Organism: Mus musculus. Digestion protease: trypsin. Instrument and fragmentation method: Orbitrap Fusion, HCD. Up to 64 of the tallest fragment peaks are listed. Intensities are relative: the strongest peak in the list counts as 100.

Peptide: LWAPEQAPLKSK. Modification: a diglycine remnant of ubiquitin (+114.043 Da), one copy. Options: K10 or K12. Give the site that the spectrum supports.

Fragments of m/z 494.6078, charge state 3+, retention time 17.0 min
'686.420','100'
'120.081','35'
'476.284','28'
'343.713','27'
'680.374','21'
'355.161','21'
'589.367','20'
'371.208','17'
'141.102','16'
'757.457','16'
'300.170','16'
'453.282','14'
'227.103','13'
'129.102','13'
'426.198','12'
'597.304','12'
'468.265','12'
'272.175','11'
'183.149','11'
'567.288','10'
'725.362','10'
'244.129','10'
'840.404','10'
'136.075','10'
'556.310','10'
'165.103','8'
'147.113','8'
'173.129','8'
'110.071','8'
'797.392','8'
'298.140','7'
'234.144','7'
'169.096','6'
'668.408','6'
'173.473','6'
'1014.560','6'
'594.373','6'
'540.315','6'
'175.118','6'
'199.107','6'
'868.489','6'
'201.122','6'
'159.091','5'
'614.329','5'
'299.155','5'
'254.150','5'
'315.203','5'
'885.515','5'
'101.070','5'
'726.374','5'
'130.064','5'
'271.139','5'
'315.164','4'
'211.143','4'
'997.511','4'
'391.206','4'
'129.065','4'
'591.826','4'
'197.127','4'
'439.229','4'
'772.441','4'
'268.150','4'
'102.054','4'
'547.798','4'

A modification at K10 accounts for y(1) at 147.113 and y(2) at 234.144, whereas one at K12 does not. The site of modification is K10; the peptide is LWAPEQAPLK(+114.04)SK.

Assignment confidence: high
Labelled peaks:
147.113 → y(1) +K
234.144 → y(2) +S
476.284 → y(3) +K(+114.04)
589.367 → y(4) +L
686.420 → y(5) +P
343.713 → y(5)^2
757.457 → y(6) +A
885.515 → y(7) +Q
1014.560 → y(8) +E
556.310 → y(9)^2 +P
591.826 → y(10)^2 +A
300.170 → b(2) +LW
371.208 → b(3) +A
468.265 → b(4) +P
597.304 → b(5) +E
725.362 → b(6) +Q
129.102 → y(1)-H2O
668.408 → y(5)-H2O
868.489 → y(7)-NH3
547.798 → y(9)-NH3^2
272.175 → a(2)
141.102 → int. AP-CO
169.096 → int. AP
183.149 → int. PL-CO
199.107 → int. PE-CO
211.143 → int. PL
227.103 → int. PE
298.140 → int. APE
355.161 → int. PEQ
426.198 → int. APEQ
453.282 → int. PLK(+114.04)
540.315 → int. PLK(+114.04)S
101.070 → Q immonium
102.054 → E immonium
159.091 → W immonium